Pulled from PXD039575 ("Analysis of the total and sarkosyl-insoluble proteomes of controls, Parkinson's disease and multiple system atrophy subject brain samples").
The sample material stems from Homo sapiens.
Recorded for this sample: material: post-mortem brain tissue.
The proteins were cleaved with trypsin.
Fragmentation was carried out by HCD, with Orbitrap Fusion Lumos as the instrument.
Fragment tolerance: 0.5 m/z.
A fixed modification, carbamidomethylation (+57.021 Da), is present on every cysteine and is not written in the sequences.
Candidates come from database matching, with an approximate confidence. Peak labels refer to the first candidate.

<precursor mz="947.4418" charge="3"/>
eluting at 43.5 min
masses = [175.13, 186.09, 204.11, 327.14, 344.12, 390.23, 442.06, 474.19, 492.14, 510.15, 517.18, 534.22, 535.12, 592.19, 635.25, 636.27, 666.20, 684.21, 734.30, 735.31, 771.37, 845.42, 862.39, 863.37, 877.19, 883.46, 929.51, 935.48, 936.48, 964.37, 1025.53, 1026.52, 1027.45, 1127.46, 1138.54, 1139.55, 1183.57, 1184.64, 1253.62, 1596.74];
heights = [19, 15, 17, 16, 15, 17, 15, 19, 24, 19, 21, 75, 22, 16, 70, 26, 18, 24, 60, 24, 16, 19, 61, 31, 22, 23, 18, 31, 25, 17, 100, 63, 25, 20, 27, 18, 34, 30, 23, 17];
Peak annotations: 175.13 is y(1) | 534.22 is y(4) | 635.25 is y(5) | 734.30 is y(6) | 862.39 is y(7) | 1025.53 is y(8) | 1138.54 is y(9) | 1253.62 is y(10) | 684.21 is y(11) 2+ | 929.51 is y(15) 2+ | 517.18 is y(4)-NH3 | 845.42 is y(7)-NH3 | 344.12 is a(4) | 492.14 is b(5)-NH3 or b(9) 2+ | 964.37 is y(16)-NH3 2+ or y(16)-H2O 2+ | 535.12 is y(4) isotope | 636.27 is y(5) isotope | 735.31 is y(6) isotope | 863.37 is y(7) isotope | 1026.52 is y(8) isotope | 1139.55 is y(9) isotope
Peptide: QATAHCP[Oxidation]NSYVNNNDIYQVTPVYR (confidence 25%); alternatively QATAH[Oxidation]CPNSYVNNNDIYQVTPVYR (confidence 10%)